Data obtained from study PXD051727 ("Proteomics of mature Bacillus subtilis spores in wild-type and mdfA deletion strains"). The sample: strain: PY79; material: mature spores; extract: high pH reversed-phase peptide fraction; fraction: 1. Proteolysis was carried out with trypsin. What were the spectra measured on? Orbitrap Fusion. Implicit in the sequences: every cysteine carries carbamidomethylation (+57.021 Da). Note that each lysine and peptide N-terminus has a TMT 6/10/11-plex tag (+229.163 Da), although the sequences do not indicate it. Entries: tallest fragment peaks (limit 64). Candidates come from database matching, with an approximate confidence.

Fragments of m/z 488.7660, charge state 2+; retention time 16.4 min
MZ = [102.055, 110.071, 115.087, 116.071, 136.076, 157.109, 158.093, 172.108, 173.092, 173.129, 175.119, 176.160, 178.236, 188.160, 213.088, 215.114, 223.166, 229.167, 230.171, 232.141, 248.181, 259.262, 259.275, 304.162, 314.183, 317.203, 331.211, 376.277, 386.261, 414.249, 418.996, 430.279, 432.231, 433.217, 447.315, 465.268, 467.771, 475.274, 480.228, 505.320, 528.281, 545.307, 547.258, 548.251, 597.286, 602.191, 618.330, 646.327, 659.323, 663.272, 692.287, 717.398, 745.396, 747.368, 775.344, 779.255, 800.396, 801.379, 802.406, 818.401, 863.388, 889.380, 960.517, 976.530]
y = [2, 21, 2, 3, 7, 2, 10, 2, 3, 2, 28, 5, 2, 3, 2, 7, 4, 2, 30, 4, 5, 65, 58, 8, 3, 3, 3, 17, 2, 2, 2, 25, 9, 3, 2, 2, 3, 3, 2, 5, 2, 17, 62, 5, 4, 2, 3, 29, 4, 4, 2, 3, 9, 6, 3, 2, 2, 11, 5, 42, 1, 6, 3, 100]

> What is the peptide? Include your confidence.
SDDVVGR (high)

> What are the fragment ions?
175.119 = y1 | 232.141 = y2 | 331.211 = y3 | 430.279 = y4 | 545.307 = y5 | 317.203 = b1 | 432.231 = b2 | 547.258 = b3 | 646.327 = b4 | 745.396 = b5 | 157.109 = y1-H2O | 158.093 = y1-NH3 | 215.114 = y2-NH3 | 314.183 = y3-NH3 | 528.281 = y5-NH3 | 618.330 = a4 | 717.398 = a5 | 976.530 = parent | 230.171 = cleaved tag

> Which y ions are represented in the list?
y1, y2, y3, y4 and y5.

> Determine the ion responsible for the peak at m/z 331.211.
The peak at m/z 331.211 is assigned to y3, which represents the last 3 residues (VGR), charge 1+.